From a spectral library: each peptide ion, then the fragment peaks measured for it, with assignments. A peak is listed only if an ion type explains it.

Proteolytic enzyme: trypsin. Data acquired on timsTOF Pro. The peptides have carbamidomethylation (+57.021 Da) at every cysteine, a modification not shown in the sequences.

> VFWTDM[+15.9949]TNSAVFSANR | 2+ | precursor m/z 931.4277
[334.152]=0.05 [FW internal] [360.197]=0.12 [y3] [433.228]=0.09 [b3]
[447.228]=0.25 [y4] [506.279]=0.04 [a4] [534.263]=0.09 [b4]
[577.271]=0.05 [y5-NH3] [594.296]=0.52 [y5] [649.298]=0.08 [b5]
[683.322]=0.04 [y13-CH4SO++] [693.364]=0.32 [y6] [715.320]=0.06 [y13++]
[764.399]=0.24 [y7] [796.332]=0.13 [b6] [799.354]=0.06 [y14-H2O++]
[851.437]=0.23 [y8] [872.880]=0.05 [y15-H2O++] [879.371]=0.09 [b7-H2O]
[881.905]=0.07 [y15++] [897.383]=0.07 [b7] [948.457]=0.04 [y9-NH3]
[965.482]=0.30 [y9] [993.402]=0.12 [b8-H2O] [1048.515]=0.06 [y10-H2O]
[1066.524]=0.38 [y10] [1151.474]=0.13 [b10-H2O] [1213.560]=0.12 [y11]
[1250.545]=0.04 [b11-H2O] [1251.548]=0.05 [b11-NH3] [1328.590]=0.45 [y12]
[1415.632]=0.10 [b12] [1429.634]=0.10 [y13] [1615.709]=1.00 [y14]
[1762.788]=0.19 [y15]
Confidence in the match: high, 99%